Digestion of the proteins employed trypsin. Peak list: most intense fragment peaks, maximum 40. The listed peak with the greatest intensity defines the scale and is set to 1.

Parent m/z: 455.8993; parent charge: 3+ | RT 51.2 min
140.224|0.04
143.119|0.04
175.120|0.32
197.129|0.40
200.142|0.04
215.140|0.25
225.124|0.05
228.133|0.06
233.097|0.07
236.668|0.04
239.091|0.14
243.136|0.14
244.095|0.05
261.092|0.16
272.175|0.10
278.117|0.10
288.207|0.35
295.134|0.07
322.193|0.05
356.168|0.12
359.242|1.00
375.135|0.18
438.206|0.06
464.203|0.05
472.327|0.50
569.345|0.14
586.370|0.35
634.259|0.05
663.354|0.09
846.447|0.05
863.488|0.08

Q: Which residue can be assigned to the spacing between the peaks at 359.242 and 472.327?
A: For a gap of 113.085, the match is leucine or isoleucine (L/I), with residue mass 113.084.

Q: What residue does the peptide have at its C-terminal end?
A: R, arginine.

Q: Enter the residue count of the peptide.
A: 11 residues long.

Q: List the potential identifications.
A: EIMENYNIALR (high)

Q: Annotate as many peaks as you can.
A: 175.12 y1, 215.14 a2, 225.12 b2-H2O, 233.10 int. ME-CO, 236.67 y4++, 243.14 b2, 244.10 int. EN, 261.09 int. ME, 278.12 int. NY, 288.21 y2, 356.17 b3-H2O, 359.24 y3, 375.14 int. MEN, 472.33 y4, 569.35 y5-NH3, 586.37 y5, 846.45 y7-NH3

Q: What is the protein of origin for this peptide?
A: Complement factor H-related protein 1 (CFHR1, Q03591), residues 271 to 281; the same sequence is also encoded elsewhere (other genes: 1).